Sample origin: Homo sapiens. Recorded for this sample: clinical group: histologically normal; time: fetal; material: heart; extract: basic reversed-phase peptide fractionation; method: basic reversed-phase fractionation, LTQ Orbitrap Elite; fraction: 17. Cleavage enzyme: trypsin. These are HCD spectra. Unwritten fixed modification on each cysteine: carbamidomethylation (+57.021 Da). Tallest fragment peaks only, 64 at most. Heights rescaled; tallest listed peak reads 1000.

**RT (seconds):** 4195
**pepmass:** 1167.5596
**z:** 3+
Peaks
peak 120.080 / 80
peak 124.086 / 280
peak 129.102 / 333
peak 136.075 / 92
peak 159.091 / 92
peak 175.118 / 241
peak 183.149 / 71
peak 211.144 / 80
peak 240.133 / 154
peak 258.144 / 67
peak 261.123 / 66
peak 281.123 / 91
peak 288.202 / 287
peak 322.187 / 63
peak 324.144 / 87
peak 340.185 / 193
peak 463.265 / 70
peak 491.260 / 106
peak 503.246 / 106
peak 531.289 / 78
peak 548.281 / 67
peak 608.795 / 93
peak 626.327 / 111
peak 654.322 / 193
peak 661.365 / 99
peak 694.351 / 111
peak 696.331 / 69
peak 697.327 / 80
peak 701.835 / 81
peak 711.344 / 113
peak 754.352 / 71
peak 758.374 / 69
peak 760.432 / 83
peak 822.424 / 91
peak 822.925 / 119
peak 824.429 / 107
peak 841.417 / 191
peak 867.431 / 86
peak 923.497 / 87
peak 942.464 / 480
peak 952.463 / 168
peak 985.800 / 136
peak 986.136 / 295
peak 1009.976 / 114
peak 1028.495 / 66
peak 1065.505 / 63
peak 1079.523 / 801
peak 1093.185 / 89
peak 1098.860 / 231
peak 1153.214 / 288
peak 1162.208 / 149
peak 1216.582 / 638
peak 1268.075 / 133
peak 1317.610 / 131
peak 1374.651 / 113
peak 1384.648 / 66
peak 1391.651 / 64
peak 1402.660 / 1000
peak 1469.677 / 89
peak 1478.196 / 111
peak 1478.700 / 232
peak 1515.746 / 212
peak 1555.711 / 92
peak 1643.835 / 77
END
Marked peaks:
| m/z | ion |
|---|---|
| 175.118 | y1 |
| 288.202 | y2 |
| 531.289 | y4 |
| 694.351 | y5 |
| 841.417 | y6 |
| 942.464 | y7 |
| 1079.523 | y8 |
| 1216.582 | y9 |
| 608.795 | y9 2+ |
| 1402.660 | y10 |
| 701.835 | y10 2+ |
| 1515.746 | y11 |
| 758.374 | y11 2+ |
| 1643.835 | y12 |
| 822.424 | y12 2+ |
| 952.463 | y14 2+ |
| 1009.976 | y15 2+ |
| 1268.075 | y19 2+ |
| 1478.196 | y23 2+ |
| 1098.860 | y26 3+ |
| 1384.648 | y10-H2O |
| 1469.677 | y23-NH3 2+ |
| 183.149 | internal PI-CO |
| 211.144 | internal PI |
| 240.133 | internal EK-H2O |
| 258.144 | internal EK |
| 324.144 | internal WH |
| 340.185 | internal PIE |
| 120.080 | imm F |
| 136.075 | imm Y |
| 159.091 | imm W |
| 822.925 | y12 2+ M+1 |
| 1478.700 | y23 2+ M+1 |
Top candidate: (carb)-YPIEHGIITNWDDMEKIWHHTFYNELR (confidence 99%)
Modified residues: carbamylation on the N-terminus; Calculated monoisotopic mass: 3499.6408 Da; Mass error: +4.6 ppm; Share of listed intensity explained: 64%; Backbone bonds with an ion: 16 of 26; Precursor neutral mass: 3499.657 Da; Stretches of unproven order: P2-E4, H5-I8, T9-D12, M14-E15, N24-E25